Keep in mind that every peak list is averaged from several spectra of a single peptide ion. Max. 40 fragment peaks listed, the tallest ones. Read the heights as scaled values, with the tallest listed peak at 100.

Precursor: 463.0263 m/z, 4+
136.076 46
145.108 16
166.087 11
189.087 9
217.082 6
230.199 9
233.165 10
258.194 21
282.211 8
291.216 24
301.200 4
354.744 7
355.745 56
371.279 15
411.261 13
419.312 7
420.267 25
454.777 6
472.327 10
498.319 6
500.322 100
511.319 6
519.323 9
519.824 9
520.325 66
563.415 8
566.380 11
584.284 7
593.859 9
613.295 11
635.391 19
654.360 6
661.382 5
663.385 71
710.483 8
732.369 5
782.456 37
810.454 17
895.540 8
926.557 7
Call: (+144.10)-ILEYFISEFK(+144.10)K(+144.10)
Match probability: 99%
Alternatives: n/a
Mods: an iTRAQ 4-plex tag on the N-terminus, an iTRAQ 4-plex tag on K10 and an iTRAQ 4-plex tag on K11; Calculated monoisotopic mass: 1848.0762 Da; Share of listed intensity explained: 84%
Fragment assignments:
136.076 46 Y immonium
145.108 16 intact tag
166.087 11 ?
189.087 9 SE-28 internal
217.082 6 SE internal
230.199 9 a_1
233.165 10 ?
258.194 21 b_1
282.211 8 y_2^2
291.216 24 y_1
301.200 4 ?
354.744 7 ?
355.745 56 y_3^2
371.279 15 b_2
411.261 13 y_4-18^2
419.312 7 ?
420.267 25 y_4^2
454.777 6 y_5-18^2
472.327 10 a_3
498.319 6 ?
500.322 100 b_3
511.319 6 y_6-18^2
519.323 9 ?
519.824 9 ?
520.325 66 y_6^2
563.415 8 y_2
566.380 11 ?
584.284 7 ?
593.859 9 y_7^2
613.295 11 ?
635.391 19 a_4
654.360 6 ?
661.382 5 ?
663.385 71 b_4
710.483 8 y_3
732.369 5 ?
782.456 37 a_5
810.454 17 b_5
895.540 8 ?
926.557 7 y_5

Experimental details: The sample material stems from Plasmodium falciparum. Method used for fragmentation: HCD.